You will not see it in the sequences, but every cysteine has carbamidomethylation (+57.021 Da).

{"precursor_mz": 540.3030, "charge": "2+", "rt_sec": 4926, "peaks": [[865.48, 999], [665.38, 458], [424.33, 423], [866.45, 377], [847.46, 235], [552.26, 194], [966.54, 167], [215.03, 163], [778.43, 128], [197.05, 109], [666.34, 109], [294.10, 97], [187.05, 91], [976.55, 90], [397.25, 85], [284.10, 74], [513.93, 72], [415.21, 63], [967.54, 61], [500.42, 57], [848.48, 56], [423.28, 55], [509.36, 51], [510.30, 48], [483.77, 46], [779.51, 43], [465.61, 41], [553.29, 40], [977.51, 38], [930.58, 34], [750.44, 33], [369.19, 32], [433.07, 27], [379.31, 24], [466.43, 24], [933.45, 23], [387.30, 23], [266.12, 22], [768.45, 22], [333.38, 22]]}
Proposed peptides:
- ITSILEEFK (0.99)
Elemental formula: C50H82N10O16
Calculated mass: 1078.5910 Da
Precursor mass error: +0.4 ppm
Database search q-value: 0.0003
Organism: Mesomycoplasma hyopneumoniae
Explained peaks: a2 (187.05); b2-H2O (197.05); b2 (215.03); b3-H2O (284.10); y2 (294.10); y5++ (333.38); a4 (387.30); b4-H2O (397.25); b4 (415.21); y3 (423.28); y7-H2O++ (424.33); y8++ (483.77); a5 (500.42); y4 (552.26); y4 isotope (553.29); y5 (665.38); y5 isotope (666.34); b7-H2O (768.45); y6 (778.43); y6 isotope (779.51); y7-H2O (847.46); y7 (865.48); y7 isotope (866.45); b8 (933.45); y8 (966.54); y8 isotope (967.54)

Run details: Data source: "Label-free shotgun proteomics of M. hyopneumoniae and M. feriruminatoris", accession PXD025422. Species in the dataset: Mesomycoplasma hyopneumoniae 232 and Mycoplasma feriruminatoris. The sample was digested using trypsin. Instrument used: LTQ Orbitrap Velos. Fragmentation used: CID. MS2 resolution: low (0.5 m/z tolerance).